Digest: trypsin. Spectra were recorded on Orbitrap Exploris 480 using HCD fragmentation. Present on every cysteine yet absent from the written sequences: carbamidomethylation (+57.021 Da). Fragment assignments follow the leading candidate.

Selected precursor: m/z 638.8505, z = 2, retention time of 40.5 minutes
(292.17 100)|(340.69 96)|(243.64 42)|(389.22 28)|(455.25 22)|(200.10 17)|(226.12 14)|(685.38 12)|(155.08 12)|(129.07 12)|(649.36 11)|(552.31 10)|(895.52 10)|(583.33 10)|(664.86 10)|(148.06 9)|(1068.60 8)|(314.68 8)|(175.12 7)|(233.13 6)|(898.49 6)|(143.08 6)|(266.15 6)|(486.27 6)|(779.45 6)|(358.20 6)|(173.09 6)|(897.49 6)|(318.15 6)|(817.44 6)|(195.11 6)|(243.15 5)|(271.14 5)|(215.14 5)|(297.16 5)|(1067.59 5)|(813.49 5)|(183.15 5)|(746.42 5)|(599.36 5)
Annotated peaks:
y1	148.06
y3	358.20
y4	455.25
y5	552.31
y6	649.36
y7	746.42
b2	143.08
Rank 1: AAPPPPPPPPPLE (fairly high, 90%)
Modified residues: none; Theoretical neutral mass: 1275.6863 Da; Cleavages seen: 7 of 12; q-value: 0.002